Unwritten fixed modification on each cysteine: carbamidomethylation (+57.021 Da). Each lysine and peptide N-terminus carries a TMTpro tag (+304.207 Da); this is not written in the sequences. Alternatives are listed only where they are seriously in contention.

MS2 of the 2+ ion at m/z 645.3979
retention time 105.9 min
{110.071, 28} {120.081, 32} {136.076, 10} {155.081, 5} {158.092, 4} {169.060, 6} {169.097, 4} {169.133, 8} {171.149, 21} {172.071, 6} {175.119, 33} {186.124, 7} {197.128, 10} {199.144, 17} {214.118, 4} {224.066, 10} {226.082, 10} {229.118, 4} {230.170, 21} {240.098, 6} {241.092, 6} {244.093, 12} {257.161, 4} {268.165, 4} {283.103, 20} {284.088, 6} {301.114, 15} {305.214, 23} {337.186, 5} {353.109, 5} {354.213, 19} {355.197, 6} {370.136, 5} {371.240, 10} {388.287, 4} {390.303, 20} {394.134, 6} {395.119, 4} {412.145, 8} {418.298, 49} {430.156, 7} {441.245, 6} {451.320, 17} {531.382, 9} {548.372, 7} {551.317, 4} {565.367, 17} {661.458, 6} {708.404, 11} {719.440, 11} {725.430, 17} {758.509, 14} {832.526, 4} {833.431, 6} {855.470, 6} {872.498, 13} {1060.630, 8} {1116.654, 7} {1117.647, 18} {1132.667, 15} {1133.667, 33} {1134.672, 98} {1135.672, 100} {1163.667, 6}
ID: IFPGLSPVR
Chance of being right: 99%
Modified residues: only the fixed ones
Molecular formula: C55[13C]7H101N13[15N]2O14
Theoretical neutral mass: 1288.7828 Da
Precursor error: -1.2 ppm
Intensity explained: 32%
Backbone bonds with an ion: 6 of 8
From protein: F-actin-uncapping protein LRRC16A (CARMIL1, Q5VZK9)
Residues: 117-125
Species: Homo sapiens
Neutral mass: 1288.781 Da
Order not fixed by the main ion series: P3-G4, P7-V8
Ion assignments: 175.12 = y1+, 371.24 = y3+, 725.43 = y7+, 872.50 = y8+, 418.30 = b1+, 565.37 = b2+, 719.44 = b4+, 832.53 = b5+, 158.09 = y1-NH3+, 257.16 = y2-NH3+, 354.21 = y3-NH3+, 441.25 = y4-NH3+, 708.40 = y7-NH3+, 855.47 = y8-NH3+, 390.30 = a1+, 268.17 = internal-PGL, 355.20 = internal-PGLS, 551.32 = internal-PGLSPV, 120.08 = imm F, 305.21 = whole tag

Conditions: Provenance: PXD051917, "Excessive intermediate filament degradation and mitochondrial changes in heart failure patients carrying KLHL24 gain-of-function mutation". Sample origin: Homo sapiens. Proteins were proteolysed with trypsin. Which instrument and fragmentation? Orbitrap Exploris 480 and HCD.